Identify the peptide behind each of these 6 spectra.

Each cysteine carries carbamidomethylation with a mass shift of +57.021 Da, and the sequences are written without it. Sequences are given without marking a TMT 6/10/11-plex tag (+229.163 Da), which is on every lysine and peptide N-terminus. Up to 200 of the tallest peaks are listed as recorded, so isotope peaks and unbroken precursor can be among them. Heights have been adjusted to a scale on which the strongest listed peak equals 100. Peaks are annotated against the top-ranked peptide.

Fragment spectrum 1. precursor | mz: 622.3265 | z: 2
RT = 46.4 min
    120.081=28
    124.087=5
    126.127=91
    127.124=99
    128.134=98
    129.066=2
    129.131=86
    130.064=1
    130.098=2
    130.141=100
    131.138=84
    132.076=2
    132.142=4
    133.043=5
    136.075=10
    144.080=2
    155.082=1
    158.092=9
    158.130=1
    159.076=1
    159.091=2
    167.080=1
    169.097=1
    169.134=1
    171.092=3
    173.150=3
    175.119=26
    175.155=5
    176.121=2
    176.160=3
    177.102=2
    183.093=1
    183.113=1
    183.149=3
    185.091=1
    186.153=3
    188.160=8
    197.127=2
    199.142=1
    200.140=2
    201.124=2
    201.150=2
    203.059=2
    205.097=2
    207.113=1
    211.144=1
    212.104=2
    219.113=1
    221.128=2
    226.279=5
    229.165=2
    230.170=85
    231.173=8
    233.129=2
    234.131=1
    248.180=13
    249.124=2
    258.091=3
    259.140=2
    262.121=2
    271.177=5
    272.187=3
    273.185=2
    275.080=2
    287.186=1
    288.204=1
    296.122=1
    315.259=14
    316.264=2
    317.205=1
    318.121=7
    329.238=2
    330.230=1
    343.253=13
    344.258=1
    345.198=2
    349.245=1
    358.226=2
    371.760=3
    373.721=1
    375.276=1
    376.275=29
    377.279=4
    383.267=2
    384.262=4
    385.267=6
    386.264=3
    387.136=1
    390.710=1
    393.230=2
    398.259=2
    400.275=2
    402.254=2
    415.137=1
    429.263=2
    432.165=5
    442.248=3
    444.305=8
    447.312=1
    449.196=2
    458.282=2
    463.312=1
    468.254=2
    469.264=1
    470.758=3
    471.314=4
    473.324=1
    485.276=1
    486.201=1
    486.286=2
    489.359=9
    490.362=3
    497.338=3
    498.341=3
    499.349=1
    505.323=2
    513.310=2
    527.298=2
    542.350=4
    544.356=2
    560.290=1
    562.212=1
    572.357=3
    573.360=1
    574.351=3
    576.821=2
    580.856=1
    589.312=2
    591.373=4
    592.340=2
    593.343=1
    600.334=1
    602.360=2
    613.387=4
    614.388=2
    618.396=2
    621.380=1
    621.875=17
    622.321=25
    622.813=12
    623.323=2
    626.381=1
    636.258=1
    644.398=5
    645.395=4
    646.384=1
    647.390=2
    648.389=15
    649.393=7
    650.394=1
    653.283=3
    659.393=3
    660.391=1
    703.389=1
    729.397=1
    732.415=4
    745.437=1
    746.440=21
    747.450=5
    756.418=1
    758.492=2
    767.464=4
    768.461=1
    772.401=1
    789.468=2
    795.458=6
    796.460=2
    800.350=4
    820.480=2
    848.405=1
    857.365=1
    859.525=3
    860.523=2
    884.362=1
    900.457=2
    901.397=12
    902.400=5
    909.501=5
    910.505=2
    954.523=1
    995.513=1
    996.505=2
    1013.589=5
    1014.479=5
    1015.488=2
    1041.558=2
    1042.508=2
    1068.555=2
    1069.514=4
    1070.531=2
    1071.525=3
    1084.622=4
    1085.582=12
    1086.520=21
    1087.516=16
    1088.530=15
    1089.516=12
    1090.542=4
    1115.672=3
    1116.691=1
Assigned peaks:
mz,ion
120.08,F immonium
126.13,tag reporter
127.12,tag reporter
128.13,tag reporter
129.13,tag reporter
130.14,tag reporter
131.14,tag reporter
132.14,tag reporter 13C
133.04,C(cam) immonium
158.09,y1-NH3
175.12,y1
176.12,y1 13C
230.17,whole tag
231.17,whole tag 13C
315.26,a1
316.26,a1 13C
318.12,y2-NH3
343.25,b1
344.26,b1 13C
432.17,y3-NH3
444.31,b2
449.20,y3
591.37,b3
636.26,y5-NH3
648.39,b4
649.39,b4 13C
650.39,b4 13C2
653.28,y5
767.46,a5
768.46,a5 13C
795.46,b5
796.46,b5 13C
800.35,y6
901.40,y7
902.40,y7 13C
909.50,b6
910.51,b6 13C
First choice: ITFGFNCR
Reliability: confident
Modified residues: only the fixed ones
Chemical formula: C53[13C]4H87N14[15N]O14S
Intensity explained: 61%
Bond coverage: 7 of 7
Protein: MORC family CW-type zinc finger protein 3 (MORC3, Q14149)
Taxon: Homo sapiens

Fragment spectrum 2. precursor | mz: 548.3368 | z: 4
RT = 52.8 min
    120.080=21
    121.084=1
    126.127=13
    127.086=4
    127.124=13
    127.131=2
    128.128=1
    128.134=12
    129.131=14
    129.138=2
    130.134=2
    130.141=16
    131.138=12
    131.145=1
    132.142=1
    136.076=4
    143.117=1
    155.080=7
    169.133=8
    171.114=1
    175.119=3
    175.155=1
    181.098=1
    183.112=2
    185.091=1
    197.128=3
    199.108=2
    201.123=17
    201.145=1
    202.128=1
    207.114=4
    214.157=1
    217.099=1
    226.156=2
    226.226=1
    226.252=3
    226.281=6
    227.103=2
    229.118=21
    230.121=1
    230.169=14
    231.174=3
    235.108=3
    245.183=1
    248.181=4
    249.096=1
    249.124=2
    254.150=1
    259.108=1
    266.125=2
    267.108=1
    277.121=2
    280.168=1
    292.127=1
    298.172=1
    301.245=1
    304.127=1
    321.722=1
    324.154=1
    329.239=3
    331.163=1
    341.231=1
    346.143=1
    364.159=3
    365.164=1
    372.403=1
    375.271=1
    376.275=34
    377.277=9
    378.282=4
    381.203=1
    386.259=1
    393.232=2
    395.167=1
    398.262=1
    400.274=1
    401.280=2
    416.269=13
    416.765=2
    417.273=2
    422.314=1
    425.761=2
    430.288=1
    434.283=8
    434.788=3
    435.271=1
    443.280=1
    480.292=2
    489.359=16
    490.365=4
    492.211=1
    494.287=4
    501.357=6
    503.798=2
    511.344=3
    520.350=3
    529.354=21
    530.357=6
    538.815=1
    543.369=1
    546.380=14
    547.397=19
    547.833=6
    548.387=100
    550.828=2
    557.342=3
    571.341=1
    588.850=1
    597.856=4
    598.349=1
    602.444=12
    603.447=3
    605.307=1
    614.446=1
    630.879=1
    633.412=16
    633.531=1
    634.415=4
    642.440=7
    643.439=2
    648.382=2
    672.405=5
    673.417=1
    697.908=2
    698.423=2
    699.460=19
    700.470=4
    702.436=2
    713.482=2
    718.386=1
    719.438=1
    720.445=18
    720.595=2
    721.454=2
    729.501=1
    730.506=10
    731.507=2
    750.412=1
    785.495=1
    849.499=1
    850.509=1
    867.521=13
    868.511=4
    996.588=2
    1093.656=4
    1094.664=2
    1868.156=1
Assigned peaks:
mz,ion
126.13,tag reporter
127.12,tag reporter
127.13,tag reporter
128.13,tag reporter
128.13,tag reporter
129.13,tag reporter
129.14,tag reporter
130.13,tag reporter
130.14,tag reporter
131.14,tag reporter
131.15,tag reporter
132.14,tag reporter 13C
230.17,whole tag
231.17,whole tag 13C
245.18,y2^2
254.15,int(GPV)
301.25,a1
329.24,b1
364.16,int(PEH)
365.16,int(PEH) 13C
376.28,y1
377.28,y1 13C
378.28,y1 13C2
395.17,int(EHQ)
398.26,b2-H2O
416.27,b2
417.27,b2 13C
434.28,y5^2
434.79,y5^2 13C
489.36,y2
490.37,y2 13C
501.36,a3
511.34,b3-H2O
529.35,b3
530.36,b3 13C
538.82,y7-NH3^2
588.85,y8-H2O^2
597.86,y8^2
602.44,y3
603.45,y3 13C
605.31,int(PEHQL)
614.45,a4
642.44,b4
643.44,b4 13C
648.38,y9^2
697.91,y10^2
699.46,b5
713.48,y4-NH3
718.39,int(PEHQLL)
730.51,y4
731.51,y4 13C
1093.66,y7
1094.66,y7 13C
First choice: VSLLGPVTTPEHQLLK
Reliability: confident
Modified residues: only the fixed ones
Chemical formula: C95[13C]8H174N22[15N]2O27
Intensity explained: 44%
Bond coverage: 14 of 15
Protein: Rac GTPase-activating protein 1 (RACGAP1, Q9H0H5)
Taxon: Homo sapiens

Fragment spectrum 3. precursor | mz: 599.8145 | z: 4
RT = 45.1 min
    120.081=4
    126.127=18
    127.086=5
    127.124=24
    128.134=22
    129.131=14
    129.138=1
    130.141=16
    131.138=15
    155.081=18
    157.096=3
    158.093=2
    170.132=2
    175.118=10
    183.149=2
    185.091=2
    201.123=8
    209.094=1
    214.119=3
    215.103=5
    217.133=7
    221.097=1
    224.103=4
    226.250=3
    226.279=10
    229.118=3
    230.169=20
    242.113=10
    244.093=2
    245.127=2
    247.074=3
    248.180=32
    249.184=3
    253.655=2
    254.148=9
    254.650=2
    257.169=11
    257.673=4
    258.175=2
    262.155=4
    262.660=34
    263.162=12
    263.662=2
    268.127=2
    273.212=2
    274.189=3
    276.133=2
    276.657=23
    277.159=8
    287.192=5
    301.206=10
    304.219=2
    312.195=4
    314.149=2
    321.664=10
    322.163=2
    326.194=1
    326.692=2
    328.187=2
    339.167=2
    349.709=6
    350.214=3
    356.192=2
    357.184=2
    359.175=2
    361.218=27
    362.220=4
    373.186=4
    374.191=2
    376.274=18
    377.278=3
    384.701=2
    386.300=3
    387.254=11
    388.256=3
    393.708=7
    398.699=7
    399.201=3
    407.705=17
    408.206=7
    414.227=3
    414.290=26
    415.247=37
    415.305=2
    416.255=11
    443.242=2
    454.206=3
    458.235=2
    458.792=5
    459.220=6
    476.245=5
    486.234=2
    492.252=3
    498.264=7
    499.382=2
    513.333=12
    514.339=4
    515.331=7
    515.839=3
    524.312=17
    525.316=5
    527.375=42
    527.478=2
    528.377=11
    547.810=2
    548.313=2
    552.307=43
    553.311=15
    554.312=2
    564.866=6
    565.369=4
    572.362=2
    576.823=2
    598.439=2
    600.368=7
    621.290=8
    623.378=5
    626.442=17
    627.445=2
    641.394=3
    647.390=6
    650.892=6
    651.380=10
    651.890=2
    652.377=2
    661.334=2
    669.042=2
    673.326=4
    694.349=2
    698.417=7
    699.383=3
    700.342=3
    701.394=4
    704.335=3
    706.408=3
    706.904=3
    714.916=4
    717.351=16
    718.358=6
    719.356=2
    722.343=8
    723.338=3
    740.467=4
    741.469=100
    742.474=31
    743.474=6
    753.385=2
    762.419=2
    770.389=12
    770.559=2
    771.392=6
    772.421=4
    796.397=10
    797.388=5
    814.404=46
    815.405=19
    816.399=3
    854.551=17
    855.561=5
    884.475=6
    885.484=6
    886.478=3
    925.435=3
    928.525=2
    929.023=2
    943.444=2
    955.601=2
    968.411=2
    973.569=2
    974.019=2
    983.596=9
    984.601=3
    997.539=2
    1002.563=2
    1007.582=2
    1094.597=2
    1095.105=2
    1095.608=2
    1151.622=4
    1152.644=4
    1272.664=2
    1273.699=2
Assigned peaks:
mz,ion
126.13,tag reporter
127.12,tag reporter
128.13,tag reporter
129.13,tag reporter
129.14,tag reporter
130.14,tag reporter
131.14,tag reporter
230.17,whole tag
361.22,b1
362.22,b1 13C
376.27,y1
377.28,y1 13C
458.79,y6^2
492.25,b2
515.33,y7^2
564.87,y8^2
565.37,y8^2 13C
621.29,b3
647.39,y4
650.89,y10^2
704.34,b4-H2O
706.41,y11-NH3^2
706.90,y11-NH3^2 13C
714.92,y11^2
722.34,b4
772.42,y12^2
968.41,b6
First choice: MMETMDQGDVIIRPSSK
Reliability: fairly confident
Modified residues: only the fixed ones
Chemical formula: C95[13C]8H176N24[15N]2O32S3
Intensity explained: 19%
Bond coverage: 12 of 16
Protein: Transcription elongation factor SPT6 (SUPT6H, Q7KZ85)
Taxon: Homo sapiens

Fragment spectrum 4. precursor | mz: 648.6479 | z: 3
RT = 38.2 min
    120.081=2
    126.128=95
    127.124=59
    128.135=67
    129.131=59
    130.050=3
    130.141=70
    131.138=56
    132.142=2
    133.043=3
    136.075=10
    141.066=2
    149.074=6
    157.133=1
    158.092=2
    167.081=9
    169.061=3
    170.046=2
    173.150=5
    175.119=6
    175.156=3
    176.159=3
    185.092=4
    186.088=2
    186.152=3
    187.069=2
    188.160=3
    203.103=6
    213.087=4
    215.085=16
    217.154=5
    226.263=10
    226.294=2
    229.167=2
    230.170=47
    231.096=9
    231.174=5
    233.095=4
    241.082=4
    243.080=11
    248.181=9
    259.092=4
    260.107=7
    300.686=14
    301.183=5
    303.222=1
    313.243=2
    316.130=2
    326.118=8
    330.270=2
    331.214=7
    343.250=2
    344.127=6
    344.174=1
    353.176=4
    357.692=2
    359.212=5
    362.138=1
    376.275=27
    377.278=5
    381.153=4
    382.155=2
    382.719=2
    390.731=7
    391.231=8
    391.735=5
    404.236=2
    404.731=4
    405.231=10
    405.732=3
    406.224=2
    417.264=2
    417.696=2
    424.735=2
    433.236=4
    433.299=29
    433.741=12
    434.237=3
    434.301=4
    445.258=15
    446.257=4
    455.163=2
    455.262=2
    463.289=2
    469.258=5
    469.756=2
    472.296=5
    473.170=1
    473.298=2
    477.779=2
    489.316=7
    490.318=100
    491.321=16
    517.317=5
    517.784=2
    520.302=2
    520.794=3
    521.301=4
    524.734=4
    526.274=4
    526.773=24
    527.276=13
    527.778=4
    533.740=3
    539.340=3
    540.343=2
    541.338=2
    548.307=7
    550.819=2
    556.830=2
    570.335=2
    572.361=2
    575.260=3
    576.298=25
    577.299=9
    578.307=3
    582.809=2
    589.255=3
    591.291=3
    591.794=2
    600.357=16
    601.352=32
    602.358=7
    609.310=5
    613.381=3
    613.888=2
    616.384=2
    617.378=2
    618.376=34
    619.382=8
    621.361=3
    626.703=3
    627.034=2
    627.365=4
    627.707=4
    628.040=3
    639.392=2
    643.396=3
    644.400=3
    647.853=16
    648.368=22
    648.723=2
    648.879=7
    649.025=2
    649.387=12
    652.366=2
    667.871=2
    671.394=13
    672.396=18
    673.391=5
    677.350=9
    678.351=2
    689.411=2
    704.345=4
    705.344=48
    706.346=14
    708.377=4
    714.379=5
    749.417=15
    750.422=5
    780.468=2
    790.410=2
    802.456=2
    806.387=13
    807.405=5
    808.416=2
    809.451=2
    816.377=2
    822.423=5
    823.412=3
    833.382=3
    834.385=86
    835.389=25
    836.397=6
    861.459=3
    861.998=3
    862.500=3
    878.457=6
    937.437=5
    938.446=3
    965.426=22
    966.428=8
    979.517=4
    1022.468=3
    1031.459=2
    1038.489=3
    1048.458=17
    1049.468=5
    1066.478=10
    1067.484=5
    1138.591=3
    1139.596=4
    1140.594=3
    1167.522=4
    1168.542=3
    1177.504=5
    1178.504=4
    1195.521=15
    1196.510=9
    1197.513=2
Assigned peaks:
mz,ion
126.13,tag reporter
127.12,tag reporter
128.14,tag reporter
129.13,tag reporter
130.14,tag reporter
131.14,tag reporter
132.14,tag reporter 13C
158.09,int(QG-CO)
186.09,int(QG)
203.10,int(TE-CO)
213.09,int(TE-H2O)
215.09,int(MT-H2O)
217.15,y2^2
230.17,whole tag
231.10,int(TE)
231.17,whole tag 13C
233.10,int(MT)
241.08,int(EE-H2O)
259.09,int(EE)
260.11,int(MQ)
301.18,y4-NH3^2
303.22,a1
331.21,b1
344.13,int(EMT-H2O)
362.14,int(EMT)
376.28,y1
377.28,y1 13C
417.26,a2
433.30,y2
434.30,y2 13C
445.26,b2
490.32,y3
491.32,y3 13C
548.31,a3
576.30,b3
577.30,b3 13C
578.31,b3 13C2
601.35,y4-NH3
602.36,y4-NH3 13C
618.38,y4
619.38,y4 13C
677.35,a4
678.35,a4 13C
705.34,b4
706.35,b4 13C
749.42,y5
750.42,y5 13C
806.39,a5
816.38,b5-H2O
834.39,b5
835.39,b5 13C
836.40,b5 13C2
878.46,y6
937.44,a6
938.45,a6 13C
965.43,b6
966.43,b6 13C
979.52,y7
1048.46,b7-H2O
1049.47,b7-H2O 13C
1066.48,b7
1067.48,b7 13C
1167.52,a8
1177.50,b8-H2O
1178.50,b8-H2O 13C
1195.52,b8
First choice: TNMEEMTEMQGGK
Reliability: confident
Modified residues: only the fixed ones
Chemical formula: C73[13C]8H136N18[15N]2O28S3
Intensity explained: 68%
Bond coverage: 12 of 12
Protein: Protein ECT2 (ECT2, Q9H8V3)
Taxon: Homo sapiens

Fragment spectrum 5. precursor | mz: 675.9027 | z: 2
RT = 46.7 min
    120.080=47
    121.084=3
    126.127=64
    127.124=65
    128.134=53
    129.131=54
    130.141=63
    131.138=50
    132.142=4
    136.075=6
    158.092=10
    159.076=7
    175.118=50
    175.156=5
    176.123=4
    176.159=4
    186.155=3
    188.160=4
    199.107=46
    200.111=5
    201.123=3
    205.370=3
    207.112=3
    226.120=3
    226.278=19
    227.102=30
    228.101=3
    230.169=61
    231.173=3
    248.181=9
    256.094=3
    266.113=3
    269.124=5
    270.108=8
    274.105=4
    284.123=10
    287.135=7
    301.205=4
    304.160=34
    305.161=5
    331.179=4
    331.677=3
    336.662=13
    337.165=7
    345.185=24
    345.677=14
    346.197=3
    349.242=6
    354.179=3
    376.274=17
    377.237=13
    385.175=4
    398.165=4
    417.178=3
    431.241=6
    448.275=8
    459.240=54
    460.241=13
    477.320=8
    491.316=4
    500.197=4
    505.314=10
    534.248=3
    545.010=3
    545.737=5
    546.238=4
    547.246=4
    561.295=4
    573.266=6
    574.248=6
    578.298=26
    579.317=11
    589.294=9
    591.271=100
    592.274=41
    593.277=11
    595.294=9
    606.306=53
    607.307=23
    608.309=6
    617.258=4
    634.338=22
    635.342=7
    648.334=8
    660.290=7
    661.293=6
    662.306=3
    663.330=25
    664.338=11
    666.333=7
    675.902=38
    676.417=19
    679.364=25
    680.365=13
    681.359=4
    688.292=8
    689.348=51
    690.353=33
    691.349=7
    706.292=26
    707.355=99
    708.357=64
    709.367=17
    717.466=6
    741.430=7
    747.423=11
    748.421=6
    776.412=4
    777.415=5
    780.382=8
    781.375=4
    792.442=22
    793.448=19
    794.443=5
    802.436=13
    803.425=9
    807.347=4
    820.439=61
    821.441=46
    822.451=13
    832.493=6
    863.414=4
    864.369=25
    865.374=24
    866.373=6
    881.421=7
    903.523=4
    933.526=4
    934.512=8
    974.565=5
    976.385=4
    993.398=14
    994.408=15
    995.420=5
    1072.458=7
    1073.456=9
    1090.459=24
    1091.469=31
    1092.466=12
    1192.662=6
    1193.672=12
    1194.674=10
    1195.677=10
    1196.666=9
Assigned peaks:
mz,ion
120.08,F immonium
121.08,F immonium 13C
126.13,tag reporter
127.12,tag reporter
128.13,tag reporter
129.13,tag reporter
130.14,tag reporter
131.14,tag reporter
132.14,tag reporter 13C
230.17,whole tag
231.17,whole tag 13C
349.24,a1
376.27,y1
377.24,b1
448.28,b2
491.32,a3
505.31,y2
634.34,b4
635.34,b4 13C
675.90,prec^2
717.47,y4
747.42,b5
748.42,b5 13C
832.49,y5
903.52,y6
974.57,y7
First choice: FAADLVEK
Reliability: fairly confident
Modified residues: only the fixed ones
Chemical formula: C57[13C]8H105N11[15N]2O17
Intensity explained: 27%
Bond coverage: 7 of 7
Protein: A-kinase anchor protein 11 (AKAP11, Q9UKA4)
Taxon: Homo sapiens

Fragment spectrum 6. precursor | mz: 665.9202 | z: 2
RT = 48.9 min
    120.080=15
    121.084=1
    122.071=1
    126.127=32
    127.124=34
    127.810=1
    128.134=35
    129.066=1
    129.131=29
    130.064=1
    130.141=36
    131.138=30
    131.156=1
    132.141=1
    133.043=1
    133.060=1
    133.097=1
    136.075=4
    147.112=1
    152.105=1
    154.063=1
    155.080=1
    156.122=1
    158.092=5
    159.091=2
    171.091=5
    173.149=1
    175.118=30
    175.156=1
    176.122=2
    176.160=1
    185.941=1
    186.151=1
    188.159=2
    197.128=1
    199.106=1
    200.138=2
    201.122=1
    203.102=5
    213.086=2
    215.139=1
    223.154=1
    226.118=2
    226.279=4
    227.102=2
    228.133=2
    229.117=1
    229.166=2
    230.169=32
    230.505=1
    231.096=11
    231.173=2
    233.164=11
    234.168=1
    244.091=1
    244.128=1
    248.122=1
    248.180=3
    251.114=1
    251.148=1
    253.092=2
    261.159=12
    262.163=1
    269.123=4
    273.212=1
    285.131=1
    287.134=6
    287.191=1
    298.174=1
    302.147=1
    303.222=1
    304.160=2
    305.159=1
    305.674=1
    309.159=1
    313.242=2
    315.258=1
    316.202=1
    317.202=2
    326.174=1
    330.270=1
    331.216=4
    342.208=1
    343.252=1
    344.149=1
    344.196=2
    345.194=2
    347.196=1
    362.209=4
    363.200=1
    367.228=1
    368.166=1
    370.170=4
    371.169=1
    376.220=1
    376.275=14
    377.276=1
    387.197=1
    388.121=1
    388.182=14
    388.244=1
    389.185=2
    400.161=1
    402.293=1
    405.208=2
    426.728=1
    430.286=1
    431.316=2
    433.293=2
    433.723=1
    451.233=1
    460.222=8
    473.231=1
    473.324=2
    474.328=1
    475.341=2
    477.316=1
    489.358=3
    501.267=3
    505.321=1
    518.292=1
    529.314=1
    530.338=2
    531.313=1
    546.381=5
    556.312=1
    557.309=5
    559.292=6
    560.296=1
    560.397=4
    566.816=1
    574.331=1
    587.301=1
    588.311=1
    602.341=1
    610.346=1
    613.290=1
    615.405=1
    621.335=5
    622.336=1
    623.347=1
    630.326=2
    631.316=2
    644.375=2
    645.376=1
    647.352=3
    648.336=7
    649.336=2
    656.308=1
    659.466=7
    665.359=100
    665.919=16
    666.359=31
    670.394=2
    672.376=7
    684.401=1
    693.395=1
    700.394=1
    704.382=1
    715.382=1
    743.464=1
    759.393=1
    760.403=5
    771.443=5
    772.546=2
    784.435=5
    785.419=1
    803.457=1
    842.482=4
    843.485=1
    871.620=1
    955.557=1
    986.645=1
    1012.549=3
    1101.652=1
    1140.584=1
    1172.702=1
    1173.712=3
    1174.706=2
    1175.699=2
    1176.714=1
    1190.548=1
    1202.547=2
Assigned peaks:
mz,ion
126.13,tag reporter
127.12,tag reporter
128.13,tag reporter
129.13,tag reporter
130.14,tag reporter
131.14,tag reporter
132.14,tag reporter 13C
230.17,whole tag
231.17,whole tag 13C
317.20,a1
345.19,b1
376.28,y1
377.28,y1 13C
460.22,b2
489.36,y2
559.29,b3
560.30,b3 13C
560.40,y3
659.47,y4
665.92,prec^2
672.38,b4
771.44,b5
772.55,y5
842.48,b6
843.49,b6 13C
871.62,y6
955.56,b7
986.65,y7
First choice: DDVIVALK
Reliability: fairly confident
Modified residues: only the fixed ones
Chemical formula: C55[13C]8H109N11[15N]2O17
Intensity explained: 41%
Bond coverage: 7 of 7
Protein: tRNA wybutosine-synthesizing protein 3 homolog (TYW3, Q6IPR3)
Taxon: Homo sapiens

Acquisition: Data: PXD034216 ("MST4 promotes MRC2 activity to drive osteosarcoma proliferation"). The sample derives from Homo sapiens. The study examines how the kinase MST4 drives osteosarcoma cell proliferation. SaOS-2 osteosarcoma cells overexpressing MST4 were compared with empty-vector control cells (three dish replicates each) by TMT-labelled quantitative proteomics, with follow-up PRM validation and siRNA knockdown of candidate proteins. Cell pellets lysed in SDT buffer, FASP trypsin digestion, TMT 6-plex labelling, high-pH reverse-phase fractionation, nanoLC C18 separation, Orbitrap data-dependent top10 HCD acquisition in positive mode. Experimental condition: strain: SaOS-2; material: osteosarcoma cells; tmt mix: MST4 overexpression and empty vector control, three replicates each. The digesting enzyme was trypsin. Spectra from Orbitrap Fusion, fragmentation method HCD.